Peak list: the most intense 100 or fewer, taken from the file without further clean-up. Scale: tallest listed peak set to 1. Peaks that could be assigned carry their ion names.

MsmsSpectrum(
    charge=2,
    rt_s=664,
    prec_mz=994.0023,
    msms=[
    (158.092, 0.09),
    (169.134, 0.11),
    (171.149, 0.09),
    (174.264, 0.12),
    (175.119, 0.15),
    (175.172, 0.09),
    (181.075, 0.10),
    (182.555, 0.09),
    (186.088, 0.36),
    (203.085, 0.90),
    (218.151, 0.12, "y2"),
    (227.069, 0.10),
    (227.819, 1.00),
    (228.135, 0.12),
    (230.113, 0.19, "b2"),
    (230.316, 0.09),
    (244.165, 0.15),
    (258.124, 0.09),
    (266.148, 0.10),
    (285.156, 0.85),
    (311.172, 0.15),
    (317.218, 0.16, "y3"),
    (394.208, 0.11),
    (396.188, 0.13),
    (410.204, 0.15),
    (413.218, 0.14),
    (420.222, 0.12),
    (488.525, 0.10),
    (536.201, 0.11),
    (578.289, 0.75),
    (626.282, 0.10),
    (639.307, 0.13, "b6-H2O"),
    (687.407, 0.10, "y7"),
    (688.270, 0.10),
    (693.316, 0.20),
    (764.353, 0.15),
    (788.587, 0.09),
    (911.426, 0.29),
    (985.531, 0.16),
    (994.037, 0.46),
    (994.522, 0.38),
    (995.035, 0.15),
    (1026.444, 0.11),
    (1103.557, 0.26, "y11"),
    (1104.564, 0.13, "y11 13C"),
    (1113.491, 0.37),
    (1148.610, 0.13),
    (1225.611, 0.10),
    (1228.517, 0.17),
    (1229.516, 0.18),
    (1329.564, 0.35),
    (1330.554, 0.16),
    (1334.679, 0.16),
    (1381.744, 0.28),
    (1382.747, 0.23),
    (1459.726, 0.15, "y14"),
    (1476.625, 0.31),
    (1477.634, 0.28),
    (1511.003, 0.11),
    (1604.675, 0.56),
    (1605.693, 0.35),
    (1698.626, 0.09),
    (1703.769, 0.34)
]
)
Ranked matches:
1) TQQGIENLTDAEAEAVVAK (confidence 0.90)
PTMs: none | Formula: C83H139N23O33 | Calculated monoisotopic mass: 1985.9906 Da | Precursor neutral mass: 1985.990 Da | Order not fixed by the main ion series: T1-Q2, Q3-I5, E6-L8, T9-E12, A13-V16, A18-K19

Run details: Enzymatic digestion was performed using trypsin. The experiment used Orbitrap Exploris 240 as its mass spectrometer.